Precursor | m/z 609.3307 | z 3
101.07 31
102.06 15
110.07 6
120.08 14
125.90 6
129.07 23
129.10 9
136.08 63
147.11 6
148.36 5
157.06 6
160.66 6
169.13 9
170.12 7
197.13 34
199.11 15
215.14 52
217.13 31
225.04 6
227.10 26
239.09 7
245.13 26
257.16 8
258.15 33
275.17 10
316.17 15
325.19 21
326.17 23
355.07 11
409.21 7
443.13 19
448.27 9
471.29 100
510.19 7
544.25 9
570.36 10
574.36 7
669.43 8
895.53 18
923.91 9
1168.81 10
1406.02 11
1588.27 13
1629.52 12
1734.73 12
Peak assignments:
y1 +K: 147.11
y2 +Q: 275.17
y4 +PV: 471.29
y5 +V: 570.36
y6 +V: 669.43
y8 +PE: 895.53
y8++: 448.27
y1-H2O: 129.10
y2-H2O: 257.16
y2-NH3: 258.15
a1: 102.06
a2: 215.14
internal PFA: 316.17
internal PVQ: 325.19
internal PEV: 326.17
immonium Q: 101.07
immonium F: 120.08
What it could be: {"EIPFASGTQPEVVPVQK": "90%"}
Modifications: none
Elemental formula: C83H132N20O26
Monoisotopic mass: 1824.9622 Da
Share of listed intensity explained: 49%
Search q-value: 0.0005
From protein: Probable endolytic peptidoglycan transglycosylase RlpA (rlpA, A0AA87NSI9)
Observed mass: 1824.970 Da
Stretches of unproven order: E1-Q9, P10-E11, P14-V15

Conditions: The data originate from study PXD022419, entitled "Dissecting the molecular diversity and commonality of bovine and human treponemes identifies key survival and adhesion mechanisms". The sample was digested using trypsin. Spectra were acquired on Q Exactive.